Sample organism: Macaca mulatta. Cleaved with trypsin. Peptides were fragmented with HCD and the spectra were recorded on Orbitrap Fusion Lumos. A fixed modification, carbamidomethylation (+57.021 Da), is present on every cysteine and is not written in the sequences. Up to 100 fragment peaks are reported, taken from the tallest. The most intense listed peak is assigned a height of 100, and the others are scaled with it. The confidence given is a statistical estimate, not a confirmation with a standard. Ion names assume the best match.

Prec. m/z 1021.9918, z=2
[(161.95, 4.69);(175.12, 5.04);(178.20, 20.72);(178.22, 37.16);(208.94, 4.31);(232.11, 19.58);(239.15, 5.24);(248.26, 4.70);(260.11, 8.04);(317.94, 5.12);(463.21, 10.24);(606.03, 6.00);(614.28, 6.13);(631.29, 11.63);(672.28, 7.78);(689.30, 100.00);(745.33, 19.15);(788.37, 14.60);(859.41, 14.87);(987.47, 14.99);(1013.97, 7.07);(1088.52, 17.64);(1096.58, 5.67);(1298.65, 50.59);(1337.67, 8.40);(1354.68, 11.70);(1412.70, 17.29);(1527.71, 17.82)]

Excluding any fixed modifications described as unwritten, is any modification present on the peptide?
No, nothing to report.

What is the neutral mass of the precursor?
Computed: 2041.969 Da. Method: (m/z − 1.00728) × 2.

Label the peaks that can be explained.
y1 +R = 175.12, y3 +CQ = 463.21, y5 +PE = 689.30, y6 +V = 788.37, y7 +A = 859.41, y8 +Q = 987.47, y9 +T = 1088.52, y11 +PL = 1298.65, y12 +N = 1412.70, y13 +D = 1527.71, b2 +CV = 260.11, b5 +QKD = 631.29, b6 +N = 745.33, b12 = 1354.68, y5-NH3 = 672.28, b12-NH3 = 1337.67, a2 = 232.11

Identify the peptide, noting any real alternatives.
CVQKDNPLTQAVPECQR - very high, 99%

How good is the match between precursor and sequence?
Calculated m/z: 1021.9909; error: +0.8 ppm.

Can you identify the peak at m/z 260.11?
The m/z 260.11 peak is b2, meaning the first 2 residues (CV), charge 1+.

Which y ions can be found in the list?
y1, y3, y5, y6, y7, y8, y9, y11, y12 and y13.